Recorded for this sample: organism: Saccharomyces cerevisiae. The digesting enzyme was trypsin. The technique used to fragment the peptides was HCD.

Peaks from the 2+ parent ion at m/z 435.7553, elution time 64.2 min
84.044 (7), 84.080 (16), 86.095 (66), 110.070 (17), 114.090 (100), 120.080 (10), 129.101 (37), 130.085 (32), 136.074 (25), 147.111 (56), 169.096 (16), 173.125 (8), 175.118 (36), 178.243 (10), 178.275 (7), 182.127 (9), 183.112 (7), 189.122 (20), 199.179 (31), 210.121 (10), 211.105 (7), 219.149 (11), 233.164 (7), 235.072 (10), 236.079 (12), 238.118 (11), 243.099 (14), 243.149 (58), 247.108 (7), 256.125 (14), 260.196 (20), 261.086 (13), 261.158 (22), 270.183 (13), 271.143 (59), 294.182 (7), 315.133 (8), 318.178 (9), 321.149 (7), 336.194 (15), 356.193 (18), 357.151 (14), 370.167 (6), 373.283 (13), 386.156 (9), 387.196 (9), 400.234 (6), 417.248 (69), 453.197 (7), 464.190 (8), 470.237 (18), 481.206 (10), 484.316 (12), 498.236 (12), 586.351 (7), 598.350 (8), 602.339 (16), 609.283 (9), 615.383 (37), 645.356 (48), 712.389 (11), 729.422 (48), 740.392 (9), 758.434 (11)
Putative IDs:
1. (ac)-VNNQLIK: 80%
Measured neutral mass: 869.496 Da
Marked peaks: 147.111 y1; 260.196 y2; 373.283 y3; 615.383 y5; 729.422 y6; 256.125 b2; 370.167 b3; 498.236 b4; 129.101 y1-H2O; 130.085 y1-NH3; 484.316 y4-NH3; 598.350 y5-NH3; 712.389 y6-NH3; 238.118 b2-H2O; 481.206 b4-NH3; 114.090 a1; 470.237 a4; 356.193 internal NQL; 357.151 internal NNQ; 84.044 immonium Q-NH3; 84.080 immonium K-NH3; 86.095 immonium L/I